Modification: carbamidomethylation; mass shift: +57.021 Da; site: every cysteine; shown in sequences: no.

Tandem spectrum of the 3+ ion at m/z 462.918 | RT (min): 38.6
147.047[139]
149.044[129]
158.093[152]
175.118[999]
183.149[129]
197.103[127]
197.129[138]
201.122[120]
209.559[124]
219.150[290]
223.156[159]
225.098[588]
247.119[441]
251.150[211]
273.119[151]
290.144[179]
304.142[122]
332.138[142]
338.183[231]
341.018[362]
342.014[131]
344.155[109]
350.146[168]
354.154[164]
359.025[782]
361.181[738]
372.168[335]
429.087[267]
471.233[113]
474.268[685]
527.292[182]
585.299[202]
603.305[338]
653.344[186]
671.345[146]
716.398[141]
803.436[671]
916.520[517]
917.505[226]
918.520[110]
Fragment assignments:
175.118 y1
290.144 y2
361.181 y3
474.268 y4
603.305 y5
716.398 y6
803.436 y7
916.520 y8
527.292 y9++
471.233 b4
671.345 b6
158.093 y1-NH3
273.119 y2-NH3
344.155 y3-NH3
585.299 y5-H2O
653.344 b6-H2O
219.150 a2
197.103 SH-CO internal
201.122 LS internal
223.156 HL-CO internal
225.098 SH internal
251.150 HL internal
338.183 SHL internal
354.154 FSH-H2O internal
372.168 FSH internal
Match: VFSHLSLELADR
P(correct): 99%
Modifications: none; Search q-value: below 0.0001; Source protein: Dynein light chain Tctex-type protein 2 (DYNLT2, Q8IZS6); Protein positions: 121-132; Stretches of unproven order: V1-S3

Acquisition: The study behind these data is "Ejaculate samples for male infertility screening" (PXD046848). Organism(s): Homo sapiens. Sample conditions: material: spermatozoa; clinical group: healthy normozoospermic fertile. Digestion: trypsin. The instrument was Q Exactive HF.